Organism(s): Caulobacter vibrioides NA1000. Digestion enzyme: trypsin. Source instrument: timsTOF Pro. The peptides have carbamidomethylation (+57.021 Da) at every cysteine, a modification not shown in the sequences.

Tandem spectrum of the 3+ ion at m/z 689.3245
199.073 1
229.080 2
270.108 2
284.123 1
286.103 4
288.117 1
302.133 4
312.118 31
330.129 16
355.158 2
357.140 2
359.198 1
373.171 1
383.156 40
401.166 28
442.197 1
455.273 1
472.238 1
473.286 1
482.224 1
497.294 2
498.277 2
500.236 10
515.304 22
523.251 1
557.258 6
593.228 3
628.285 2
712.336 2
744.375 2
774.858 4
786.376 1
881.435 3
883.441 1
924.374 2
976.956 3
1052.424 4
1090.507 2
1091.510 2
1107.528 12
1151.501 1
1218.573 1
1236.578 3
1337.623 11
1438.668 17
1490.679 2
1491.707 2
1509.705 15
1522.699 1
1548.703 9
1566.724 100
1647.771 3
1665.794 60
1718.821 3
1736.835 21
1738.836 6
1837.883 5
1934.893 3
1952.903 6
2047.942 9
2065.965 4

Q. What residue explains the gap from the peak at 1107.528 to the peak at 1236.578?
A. The step is 129.050; glutamate (E) has residue mass 129.043 and matches it.

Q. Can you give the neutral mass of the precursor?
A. 2064.952 Da, i.e. (m/z − 1.00728) × 3.

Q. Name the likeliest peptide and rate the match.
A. (ac)-ADTAVGATTEPEHGGDPSRR
Chance of being right: 99%
Alternative assignments: nothing close

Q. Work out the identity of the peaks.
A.
1566.724: y15
1665.794: y16
383.156: b4-H2O
312.118: b3-H2O
401.166: b4
515.304: y4
1736.835: y17
1438.668: y13
330.129: b3
1509.705: y14
1107.528: y10
1337.623: y12
500.236: b5
1548.703: y15-H2O
1952.903: y19
557.258: b6
1837.883: y18
302.133: a3
774.858: y15-H2O^2+
2065.965: precursor
881.435: y8
1934.893: y19-H2O
976.956: y19^2+
593.228: internal-PEHGGD
1718.821: y17-H2O
1236.578: y11
1647.771: y16-H2O
498.277: y4-NH3
357.140: internal-GDPS
270.108: internal-GDP
1091.510: y10-NH3 isotope
1090.507: y10-NH3
229.080: b2
497.294: y4-H2O
744.375: y7
1491.707: y14-H2O
288.117: internal-DTA
482.224: b5-H2O
1218.573: y11-H2O
373.171: a4
472.238: a5

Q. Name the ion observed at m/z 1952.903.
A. m/z 1952.903 is labelled y19, which refers to the last 19 residues (DTAVGATTEPEHGGDPSRR), charge 1+.

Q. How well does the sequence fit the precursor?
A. The expected m/z is 689.3226, making the error +2.7 ppm.

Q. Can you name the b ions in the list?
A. b2, b3, b4, b5 and b6.